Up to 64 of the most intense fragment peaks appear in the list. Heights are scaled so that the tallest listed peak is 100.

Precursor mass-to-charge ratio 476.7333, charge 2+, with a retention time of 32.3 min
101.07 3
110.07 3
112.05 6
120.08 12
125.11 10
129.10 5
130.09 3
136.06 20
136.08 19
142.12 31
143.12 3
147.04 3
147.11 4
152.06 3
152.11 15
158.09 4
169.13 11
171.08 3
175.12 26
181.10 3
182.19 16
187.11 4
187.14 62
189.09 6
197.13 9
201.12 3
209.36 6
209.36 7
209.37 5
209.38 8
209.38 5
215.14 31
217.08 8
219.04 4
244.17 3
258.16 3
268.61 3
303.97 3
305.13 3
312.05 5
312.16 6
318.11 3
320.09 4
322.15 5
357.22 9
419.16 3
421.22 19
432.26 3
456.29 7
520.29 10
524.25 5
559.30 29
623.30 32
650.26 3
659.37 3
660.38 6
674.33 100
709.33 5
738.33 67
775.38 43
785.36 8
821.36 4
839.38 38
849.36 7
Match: LTDCVVM[Oxidation]R, very strong
Modifications: oxidation on M7
Calculated mass: 951.4518 Da
Explained intensity: 64%
Bonds covered: 7 of 7
Precursor neutral mass: 951.452 Da
Stretches of unproven order: none
Marked peaks:
101.07 3 unknown
110.07 3 unknown
112.05 6 unknown
120.08 12 unknown
125.11 10 unknown
129.10 5 unknown
130.09 3 unknown
136.06 20 unknown
136.08 19 unknown
142.12 31 unknown
143.12 3 unknown
147.04 3 unknown
147.11 4 unknown
152.06 3 unknown
152.11 15 unknown
158.09 4 y1-17
169.13 11 unknown
171.08 3 unknown
175.12 26 y1
181.10 3 unknown
182.19 16 unknown
187.11 4 unknown
187.14 62 a2
189.09 6 unknown
197.13 9 b2-18
201.12 3 unknown
209.36 6 unknown
209.36 7 unknown
209.37 5 unknown
209.38 8 unknown
209.38 5 unknown
215.14 31 b2
217.08 8 unknown
219.04 4 unknown
244.17 3 unknown
258.16 3 y2-64
268.61 3 unknown
303.97 3 unknown
305.13 3 y2-17
312.05 5 unknown
312.16 6 y5(2+)
318.11 3 DCV internal
320.09 4 TDC internal
322.15 5 y2
357.22 9 y3-64
419.16 3 TDCV internal
421.22 19 y3
432.26 3 unknown
456.29 7 y4-64
520.29 10 y4
524.25 5 unknown
559.30 29 y5-64
623.30 32 y5
650.26 3 unknown
659.37 3 unknown
660.38 6 unknown
674.33 100 y6-64
709.33 5 unknown
738.33 67 y6
775.38 43 y7-64
785.36 8 unknown
821.36 4 y7-18
839.38 38 y7
849.36 7 unknown

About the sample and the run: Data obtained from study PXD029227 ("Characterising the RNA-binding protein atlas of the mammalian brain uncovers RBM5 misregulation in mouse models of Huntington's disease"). The biological material was derived from Mus musculus. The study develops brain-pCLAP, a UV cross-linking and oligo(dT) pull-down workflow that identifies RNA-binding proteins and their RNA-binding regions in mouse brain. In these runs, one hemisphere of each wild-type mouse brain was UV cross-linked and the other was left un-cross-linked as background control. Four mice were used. Proteins were cut into peptides with trypsin. Fragmentation used: HCD.